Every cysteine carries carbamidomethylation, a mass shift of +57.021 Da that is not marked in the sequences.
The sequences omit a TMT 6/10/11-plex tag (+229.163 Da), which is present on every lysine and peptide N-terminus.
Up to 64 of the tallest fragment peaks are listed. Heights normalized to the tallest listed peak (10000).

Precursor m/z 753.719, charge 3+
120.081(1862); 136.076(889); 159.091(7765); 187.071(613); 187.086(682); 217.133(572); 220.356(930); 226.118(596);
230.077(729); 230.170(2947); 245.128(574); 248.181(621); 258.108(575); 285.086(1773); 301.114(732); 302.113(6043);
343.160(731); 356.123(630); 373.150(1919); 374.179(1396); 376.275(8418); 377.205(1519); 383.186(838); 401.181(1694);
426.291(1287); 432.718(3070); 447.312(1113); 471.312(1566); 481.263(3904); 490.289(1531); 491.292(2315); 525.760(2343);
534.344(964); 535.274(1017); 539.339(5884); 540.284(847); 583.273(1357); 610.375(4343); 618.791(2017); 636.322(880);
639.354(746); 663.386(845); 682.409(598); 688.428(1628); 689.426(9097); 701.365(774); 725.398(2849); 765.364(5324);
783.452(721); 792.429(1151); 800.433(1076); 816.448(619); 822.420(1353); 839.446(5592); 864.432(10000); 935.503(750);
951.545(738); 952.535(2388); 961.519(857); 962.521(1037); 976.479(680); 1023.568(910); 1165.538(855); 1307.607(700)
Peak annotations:
864.432: b6
376.275: y1
159.091: immonium W
302.113: internal WD
539.339: y2
839.446: y5
765.364: b5
610.375: y3
230.170: intact tag
725.398: y4
952.535: y6
373.150: internal WDA
401.181: internal VWD
377.205: b1
822.420: y5-NH3
800.433: b6-CH4SO
535.274: b3
1023.568: y7
136.076: immonium Y
636.322: b4
1165.538: b8
701.365: b5-CH4SO
935.503: y6-NH3
301.114: internal NDA
343.160: internal LND
230.077: internal ND
1307.607: b10
187.071: internal DA
258.108: internal DAA
Candidate: M[Oxidation]SATEVWDAALNDAYK
Chance of being right: 99%
Intensity explained: 61%
Order not shown by the fragments: S2-A3, W7-D8

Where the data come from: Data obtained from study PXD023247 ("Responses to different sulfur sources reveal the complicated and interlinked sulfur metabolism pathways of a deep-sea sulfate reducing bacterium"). In terms of species, the sample is from Oceanidesulfovibrio marinus. The sample: run type: fraction series; strain: CS1; material: cells. The sample was digested using trypsin. Instrument: Q Exactive Plus; fragmentation: HCD.